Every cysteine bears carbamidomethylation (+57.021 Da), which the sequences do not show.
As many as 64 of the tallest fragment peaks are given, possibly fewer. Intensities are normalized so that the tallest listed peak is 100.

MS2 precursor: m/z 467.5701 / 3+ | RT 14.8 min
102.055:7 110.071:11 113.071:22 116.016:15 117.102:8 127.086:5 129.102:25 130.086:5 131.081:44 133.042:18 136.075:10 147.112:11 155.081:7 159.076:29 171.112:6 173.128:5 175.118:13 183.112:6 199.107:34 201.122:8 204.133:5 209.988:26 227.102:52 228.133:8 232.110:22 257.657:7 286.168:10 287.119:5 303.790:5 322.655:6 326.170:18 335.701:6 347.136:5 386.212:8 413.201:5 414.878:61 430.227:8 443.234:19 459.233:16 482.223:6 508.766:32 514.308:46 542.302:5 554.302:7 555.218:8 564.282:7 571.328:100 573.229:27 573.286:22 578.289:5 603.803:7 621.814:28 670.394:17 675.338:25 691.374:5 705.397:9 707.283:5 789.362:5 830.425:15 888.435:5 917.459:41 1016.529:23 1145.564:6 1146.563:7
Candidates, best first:
  GTPEVSCVGPNRK - very high
Mods: only the fixed ones; Elemental formula: C57H97N19O20S; Mass error: +0.5 ppm; Matched intensity: 72%; Backbone bonds with an ion: 9 of 12; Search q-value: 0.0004; From protein: Filamin-A-like (LOC116305872, A0A6P8IWE9); Neutral mass: 1399.688 Da
Annotation:
571.328  y5
414.878  y11^3
227.102  internal PE
514.308  y4
131.081  a2
917.459  y8
199.107  internal TP
508.766  y9^2
159.076  b2
621.814  y11^2
573.229  internal PEVSC
129.102  y1-H2O
1016.529  y9
573.286  y10^2
133.042  imm C(cam)
326.170  internal PEV
670.394  y6
459.233  y8^2
830.425  y7
147.112  y1
286.168  y5^2
228.133  a3
155.081  internal GP
564.282  y10-H2O^2
257.657  y4^2
554.302  y5-NH3
102.055  imm E
1146.563  y10 iso1
1145.564  y10
335.701  y6^2
171.112  internal TP-CO
347.136  internal VSC
127.086  internal GP-CO
413.201  internal PEVS
130.086  y1-NH3

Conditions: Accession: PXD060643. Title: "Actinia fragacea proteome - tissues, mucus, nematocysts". The sample material stems from Actinia fragacea. Proteome survey of the sea anemone Actinia fragacea, comparing the venomous nematocyst extract with four tissues (acrorhagi, tentacles, mesenteric filaments, column) and mucus secretion. Nematocysts were isolated from pooled tentacles of specimen batches, and tissues and mucus were dissected from three specimens, to catalogue toxins, antimicrobial peptides and other bioactive proteins. Recorded for this sample: extract: SDT buffer protein extract, trypsin digest. The digestion used trypsin. Instrument of acquisition: Q Exactive HF.